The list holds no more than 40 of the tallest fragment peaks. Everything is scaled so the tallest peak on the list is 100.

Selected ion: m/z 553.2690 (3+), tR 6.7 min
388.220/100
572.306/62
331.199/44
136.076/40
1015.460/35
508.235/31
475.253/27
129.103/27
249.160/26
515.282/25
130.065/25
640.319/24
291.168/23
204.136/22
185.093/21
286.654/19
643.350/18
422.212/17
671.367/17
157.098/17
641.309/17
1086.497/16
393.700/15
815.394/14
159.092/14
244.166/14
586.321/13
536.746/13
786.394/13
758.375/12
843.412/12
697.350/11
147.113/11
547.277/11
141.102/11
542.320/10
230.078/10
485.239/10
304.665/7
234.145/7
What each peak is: no ion series assigned
Match: unknown

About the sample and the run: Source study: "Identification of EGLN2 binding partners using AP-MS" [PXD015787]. Origin (species): Homo sapiens. Sample details: material: cell lysate GST pull-down; extract: GST affinity purification, tryptic peptides. Proteins were cut into peptides with trypsin. Precursors were fragmented using HCD; instrument: Q Exactive.